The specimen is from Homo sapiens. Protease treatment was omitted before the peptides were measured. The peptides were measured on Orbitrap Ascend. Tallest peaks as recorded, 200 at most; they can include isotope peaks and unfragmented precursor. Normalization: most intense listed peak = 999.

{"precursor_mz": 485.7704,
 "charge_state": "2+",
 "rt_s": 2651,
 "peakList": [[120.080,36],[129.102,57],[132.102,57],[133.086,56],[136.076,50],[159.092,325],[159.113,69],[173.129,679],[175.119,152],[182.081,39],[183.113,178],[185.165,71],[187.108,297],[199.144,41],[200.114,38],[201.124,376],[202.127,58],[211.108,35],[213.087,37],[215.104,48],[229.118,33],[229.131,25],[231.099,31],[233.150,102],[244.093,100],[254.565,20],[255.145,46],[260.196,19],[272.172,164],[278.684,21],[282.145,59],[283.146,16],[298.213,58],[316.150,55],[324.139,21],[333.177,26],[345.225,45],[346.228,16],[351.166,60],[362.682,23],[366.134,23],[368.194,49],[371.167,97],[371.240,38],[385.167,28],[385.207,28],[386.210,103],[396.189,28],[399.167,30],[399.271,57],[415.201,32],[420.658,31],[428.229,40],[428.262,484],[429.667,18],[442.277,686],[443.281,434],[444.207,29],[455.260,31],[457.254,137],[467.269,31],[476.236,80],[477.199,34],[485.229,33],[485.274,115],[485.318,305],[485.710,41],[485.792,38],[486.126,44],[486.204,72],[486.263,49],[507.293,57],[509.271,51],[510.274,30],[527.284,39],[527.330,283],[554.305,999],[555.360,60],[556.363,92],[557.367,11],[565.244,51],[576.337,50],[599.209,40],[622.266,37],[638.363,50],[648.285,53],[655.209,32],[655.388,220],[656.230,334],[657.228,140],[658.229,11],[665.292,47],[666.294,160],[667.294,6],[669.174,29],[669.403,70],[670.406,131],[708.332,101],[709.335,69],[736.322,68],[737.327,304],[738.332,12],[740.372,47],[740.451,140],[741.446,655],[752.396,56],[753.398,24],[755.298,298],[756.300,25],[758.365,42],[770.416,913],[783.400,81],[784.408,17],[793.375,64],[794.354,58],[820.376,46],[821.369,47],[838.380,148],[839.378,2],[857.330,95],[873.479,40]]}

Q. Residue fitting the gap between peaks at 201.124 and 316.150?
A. The spacing of 115.026 matches aspartate (D), whose residue mass is 115.027.

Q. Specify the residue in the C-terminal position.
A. Arginine (R).

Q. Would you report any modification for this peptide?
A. None.

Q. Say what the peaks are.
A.
a2	173.13
y1	175.12
b2-H2O	183.11
b2	201.12
b2 13C	202.13
y2-NH3	255.15
y2	272.17
b3	316.15
y3	371.24
y4	428.26
b4	444.21
y5	527.33
y6-NH3	638.36
y6	655.39
y7	770.42

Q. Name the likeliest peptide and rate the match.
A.
1) SIDQVGVPR, firm
Likely interfering peptide: EVANIPVAR (2+, m/z 484.78): b2 229.12, y3 345.23, y4 442.28, b5 527.28, y5 555.36, y6 669.40